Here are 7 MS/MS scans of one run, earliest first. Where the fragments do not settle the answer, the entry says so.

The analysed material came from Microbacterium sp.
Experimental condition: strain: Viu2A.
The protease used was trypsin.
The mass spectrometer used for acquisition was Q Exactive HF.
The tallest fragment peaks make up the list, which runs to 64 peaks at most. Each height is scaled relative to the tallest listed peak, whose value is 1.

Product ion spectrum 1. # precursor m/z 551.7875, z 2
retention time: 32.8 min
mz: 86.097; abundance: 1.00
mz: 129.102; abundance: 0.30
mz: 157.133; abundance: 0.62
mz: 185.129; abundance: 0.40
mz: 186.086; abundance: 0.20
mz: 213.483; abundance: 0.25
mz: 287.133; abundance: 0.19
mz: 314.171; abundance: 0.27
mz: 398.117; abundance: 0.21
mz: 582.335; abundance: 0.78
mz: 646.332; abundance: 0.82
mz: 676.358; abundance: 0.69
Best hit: GQTGLPVQM[Oxidation]R
Assignment confidence: fairly high
Other contenders: none
Observed mass: 1101.560 Da
Order not shown by the fragments: G1-Q2, G4-L5, P6-R10
Peak assignments: Imm-L/I (86.10); y5 (646.33); y5-CH4SO (582.34); b2 (186.09); b3 (287.13)

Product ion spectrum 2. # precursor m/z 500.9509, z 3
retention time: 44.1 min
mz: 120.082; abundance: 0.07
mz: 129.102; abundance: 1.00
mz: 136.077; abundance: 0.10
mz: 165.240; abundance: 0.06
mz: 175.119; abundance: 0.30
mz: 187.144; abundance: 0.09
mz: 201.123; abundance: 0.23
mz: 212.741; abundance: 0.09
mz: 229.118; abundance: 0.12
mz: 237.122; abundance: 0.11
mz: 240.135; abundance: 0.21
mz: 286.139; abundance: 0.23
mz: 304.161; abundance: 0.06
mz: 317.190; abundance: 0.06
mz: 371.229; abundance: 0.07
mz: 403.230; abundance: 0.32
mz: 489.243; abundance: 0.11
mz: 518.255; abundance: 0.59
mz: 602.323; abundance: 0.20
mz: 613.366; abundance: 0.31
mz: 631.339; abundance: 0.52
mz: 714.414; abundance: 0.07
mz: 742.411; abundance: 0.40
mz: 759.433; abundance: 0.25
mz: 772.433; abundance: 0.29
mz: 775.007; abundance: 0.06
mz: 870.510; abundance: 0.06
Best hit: LRETIEKLDVER
Assignment confidence: high
Other contenders: none
Observed mass: 1499.831 Da
Order not shown by the fragments: L1-I5
Peak assignments: y4 (518.26); y5 (631.34); b6 (742.41); y3 (403.23); b5 (613.37); y1 (175.12); y6 (759.43); internal-LD-CO (201.12); internal-LD (229.12); a6 (714.41); internal-IEK (371.23); b7 (870.51); y2 (304.16)

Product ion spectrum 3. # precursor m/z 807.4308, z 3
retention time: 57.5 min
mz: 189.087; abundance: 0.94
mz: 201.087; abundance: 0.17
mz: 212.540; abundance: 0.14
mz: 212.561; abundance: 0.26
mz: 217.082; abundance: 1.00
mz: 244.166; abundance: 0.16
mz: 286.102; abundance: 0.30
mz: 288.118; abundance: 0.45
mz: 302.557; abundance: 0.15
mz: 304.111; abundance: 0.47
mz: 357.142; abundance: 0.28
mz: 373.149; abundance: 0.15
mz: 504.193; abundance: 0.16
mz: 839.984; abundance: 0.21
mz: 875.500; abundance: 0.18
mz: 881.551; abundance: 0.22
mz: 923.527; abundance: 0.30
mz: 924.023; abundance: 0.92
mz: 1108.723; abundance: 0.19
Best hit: SESAEAPAPVEEDKVTPLRGLPK
Assignment confidence: fairly high
Other contenders: none
Observed mass: 2419.271 Da
Order not shown by the fragments: S1-E2, A4-E5, P7-D13, K14-V15, T16-L21, P22-K23
Peak assignments: b2 (217.08); a2 (189.09); b3 (304.11); internal-ESA (288.12); b3-H2O (286.10); y17^2 (923.53); b4-H2O (357.14); y8 (881.55); y10 (1108.72); internal-AE (201.09); y2 (244.17); b5 (504.19)

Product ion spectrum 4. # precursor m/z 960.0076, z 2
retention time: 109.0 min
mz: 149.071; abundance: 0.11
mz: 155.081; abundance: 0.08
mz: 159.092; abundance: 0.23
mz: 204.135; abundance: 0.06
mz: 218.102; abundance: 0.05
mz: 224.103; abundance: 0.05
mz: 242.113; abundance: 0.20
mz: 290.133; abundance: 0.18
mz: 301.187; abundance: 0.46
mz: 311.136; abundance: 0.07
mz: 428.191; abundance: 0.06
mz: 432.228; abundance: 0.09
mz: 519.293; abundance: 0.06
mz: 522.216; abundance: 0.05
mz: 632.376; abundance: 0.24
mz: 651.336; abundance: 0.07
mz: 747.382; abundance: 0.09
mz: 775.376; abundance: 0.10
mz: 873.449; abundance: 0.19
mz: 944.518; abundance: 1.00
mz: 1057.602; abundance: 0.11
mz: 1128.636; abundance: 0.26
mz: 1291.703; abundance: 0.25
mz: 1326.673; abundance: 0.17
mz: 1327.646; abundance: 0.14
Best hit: LSPGSWYALPQSPQLFK
Assignment confidence: fairly high
Other contenders: none
Observed mass: 1918.001 Da
Order not shown by the fragments: L1-W6, P10-S12, P13-K17
Peak assignments: y8 (944.52); y10 (1128.64); y11 (1291.70); y5 (632.38); Imm-W (159.09); internal-SPG (242.11); y9 (1057.60); internal-PG (155.08); internal-PGSW (428.19); internal-SPG-H2O (224.10)

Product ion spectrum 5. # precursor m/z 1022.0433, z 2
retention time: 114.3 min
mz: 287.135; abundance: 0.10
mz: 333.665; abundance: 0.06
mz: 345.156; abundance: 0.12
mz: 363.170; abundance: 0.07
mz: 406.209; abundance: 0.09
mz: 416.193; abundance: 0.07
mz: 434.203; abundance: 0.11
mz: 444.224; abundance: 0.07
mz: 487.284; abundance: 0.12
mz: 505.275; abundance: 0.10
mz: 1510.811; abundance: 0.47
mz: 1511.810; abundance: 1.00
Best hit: FGASAVPVSQLEAALDGVSPK
Assignment confidence: low
Other contenders: none
Observed mass: 2042.072 Da
Peak assignments: y15 (1510.81); y5 (487.28); b4-H2O (345.16); b5 (434.20); internal-GASA (287.14); a5 (406.21); b5-H2O (416.19); b4 (363.17)

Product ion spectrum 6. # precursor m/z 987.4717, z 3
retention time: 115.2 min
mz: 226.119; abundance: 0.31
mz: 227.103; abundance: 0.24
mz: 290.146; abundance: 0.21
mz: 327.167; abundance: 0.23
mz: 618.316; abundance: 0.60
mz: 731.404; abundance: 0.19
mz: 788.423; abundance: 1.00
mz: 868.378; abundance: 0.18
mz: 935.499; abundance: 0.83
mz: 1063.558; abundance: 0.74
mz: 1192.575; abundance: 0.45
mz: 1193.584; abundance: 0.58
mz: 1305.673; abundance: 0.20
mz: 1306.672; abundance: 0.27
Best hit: [Acetyl]-TTPQTGNQNQEQQSALEQFGINLTDR
Assignment confidence: fairly high
Other contenders: none
Observed mass: 2959.393 Da
Order not shown by the fragments: T1-A15, N22-T24, D25-R26
Peak assignments: y7 (788.42); y8 (935.50); y9 (1063.56); y5 (618.32); y10 M+1 (1193.58); y10 (1192.58); internal-PQ (226.12); y11 M+1 (1306.67); b2-H2O (227.10); internal-TPQ (327.17); y2 (290.15); y11 (1305.67); y6 (731.40)

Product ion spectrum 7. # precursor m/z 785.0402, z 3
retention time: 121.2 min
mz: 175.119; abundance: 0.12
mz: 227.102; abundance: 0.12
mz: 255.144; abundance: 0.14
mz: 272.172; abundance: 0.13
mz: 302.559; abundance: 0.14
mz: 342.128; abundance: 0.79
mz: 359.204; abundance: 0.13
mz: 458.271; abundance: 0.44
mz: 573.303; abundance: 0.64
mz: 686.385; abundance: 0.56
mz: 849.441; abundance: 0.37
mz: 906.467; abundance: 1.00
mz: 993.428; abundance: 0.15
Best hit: GGSGEVDMFLPEDIGYIDVSPR
Assignment confidence: fairly high
Other contenders: none
Observed mass: 2352.099 Da
Order not shown by the fragments: G1-L10, P11-I14
Peak assignments: y8 (906.47); internal-PED (342.13); y5 (573.30); y6 (686.39); y4 (458.27); y7 (849.44); b10 (993.43); y2-NH3 (255.14); y2 (272.17); y3 (359.20); internal-PE (227.10); y1 (175.12)